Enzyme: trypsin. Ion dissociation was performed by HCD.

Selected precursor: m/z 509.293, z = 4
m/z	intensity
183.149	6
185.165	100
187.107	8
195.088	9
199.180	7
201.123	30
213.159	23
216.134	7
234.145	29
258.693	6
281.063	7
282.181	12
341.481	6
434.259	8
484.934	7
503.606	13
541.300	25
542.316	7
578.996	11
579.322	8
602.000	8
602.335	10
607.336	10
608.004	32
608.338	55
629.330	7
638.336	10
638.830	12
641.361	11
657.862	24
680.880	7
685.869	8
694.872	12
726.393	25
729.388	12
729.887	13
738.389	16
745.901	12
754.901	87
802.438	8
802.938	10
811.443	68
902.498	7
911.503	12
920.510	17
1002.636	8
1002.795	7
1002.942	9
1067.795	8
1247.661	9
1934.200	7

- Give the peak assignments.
  m/z 234.145: y2
m/z 434.259: y4
m/z 920.510: y8
m/z 607.336: y10^2+
m/z 657.862: y11^2+
m/z 726.393: y12^2+
m/z 754.901: y13^2+
m/z 503.606: y13^3+
m/z 811.443: y14^2+
m/z 541.300: y14^3+
m/z 578.996: y15^3+
m/z 911.503: y16^2+
m/z 608.004: y16^3+
m/z 213.159: b2
m/z 216.134: y2-H2O
m/z 902.498: y8-H2O
m/z 745.901: y13-H2O^2+
m/z 802.438: y14-H2O^2+
m/z 802.938: y14-NH3^2+
m/z 282.181: b3-H2O
m/z 185.165: a2
m/z 187.107: internal VS
m/z 195.088: internal GH
m/z 201.123: internal SI
m/z 608.338: y16^3+ isotope

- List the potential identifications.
  IVSIIGHTHRPLFESLSK
Probability correct: 99%
Other contenders: -

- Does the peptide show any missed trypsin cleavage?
  None present.

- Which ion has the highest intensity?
  m/z 185.165 corresponds to a2, i.e. the first 2 residues (IV), charge 1+, minus CO.

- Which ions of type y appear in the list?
  y2, y4, y8, y10, y11, y12, y13, y14, y15 and y16.

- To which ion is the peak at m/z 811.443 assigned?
  The ion y14^2+ gives the peak at m/z 811.443; it corresponds to the last 14 residues (IGHTHRPLFESLSK), charge 2+.